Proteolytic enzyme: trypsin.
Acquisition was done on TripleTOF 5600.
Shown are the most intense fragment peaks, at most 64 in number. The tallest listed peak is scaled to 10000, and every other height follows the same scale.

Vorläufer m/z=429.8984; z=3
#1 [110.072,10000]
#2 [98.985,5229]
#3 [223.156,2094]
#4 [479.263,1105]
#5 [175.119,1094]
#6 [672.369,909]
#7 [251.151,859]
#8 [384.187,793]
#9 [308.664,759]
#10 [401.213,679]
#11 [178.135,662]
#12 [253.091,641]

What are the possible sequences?
HLIDHGTLPER (99%)

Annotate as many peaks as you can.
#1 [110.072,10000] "imm H"
#2 [98.985,5229] "none"
#3 [223.156,2094] "a2"
#4 [479.263,1105] "b4"
#5 [175.119,1094] "y1"
#6 [672.369,909] "y6"
#7 [251.151,859] "b2"
#8 [384.187,793] "y3-NH3"
#9 [308.664,759] "b5(2+)"
#10 [401.213,679] "y3"
#11 [178.135,662] "none"
#12 [253.091,641] "int(DH)"

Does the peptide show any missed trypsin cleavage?
No.

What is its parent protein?
ATP-dependent zinc metalloprotease FtsH (ftsH, P37476), residues 599 to 609.